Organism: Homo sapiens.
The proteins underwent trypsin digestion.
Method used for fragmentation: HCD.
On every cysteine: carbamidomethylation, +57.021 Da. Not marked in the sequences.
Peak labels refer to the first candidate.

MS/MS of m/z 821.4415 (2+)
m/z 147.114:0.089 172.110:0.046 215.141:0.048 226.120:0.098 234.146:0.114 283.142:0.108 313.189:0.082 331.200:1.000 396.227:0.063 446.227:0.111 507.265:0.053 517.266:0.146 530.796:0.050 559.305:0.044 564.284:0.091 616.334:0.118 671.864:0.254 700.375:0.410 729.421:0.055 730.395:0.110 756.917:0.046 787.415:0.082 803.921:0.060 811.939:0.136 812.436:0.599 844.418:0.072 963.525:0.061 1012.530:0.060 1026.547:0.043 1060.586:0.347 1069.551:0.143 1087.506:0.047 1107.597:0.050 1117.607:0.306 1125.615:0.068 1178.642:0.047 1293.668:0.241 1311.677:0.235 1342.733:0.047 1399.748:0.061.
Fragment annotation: {"y1": 147.114, "a2": 215.141, "PQ internal": 226.120, "y2": 234.146, "GPQ internal": 283.142, "y3-H2O": 313.189, "y3": 331.200, "LGPQ internal": 396.227, "y4": 446.227, "b5-H2O": 507.265, "y5": 517.266, "y10++": 530.796, "y11++": 559.305, "b6-H2O": 564.284, "y6": 616.334, "y13++": 671.864, "y14++": 700.375, "y7": 729.421, "y15++": 756.917, "precursor-H2O++": 812.436, "y9": 963.525, "b10": 1026.547, "y10": 1060.586, "b11-H2O": 1107.597, "y11": 1117.607, "b11": 1125.615, "b12-H2O": 1178.642, "b13-H2O": 1293.668, "b13": 1311.677, "y13": 1342.733, "y14": 1399.748}
Best candidate: Q[Deamidated]LGPQGPPHLVADPSK
Confidence: very strong, 99%
Modified residues: deamidation on Q1; Molecular formula: C73H116N20O23; Explained intensity: 87%; Backbone bonds with an ion: 13 of 15; Protein match: Gastrin (GAST, P01350); Residues: 59-74; Taxon: Homo sapiens; Neutral mass: 1640.868 Da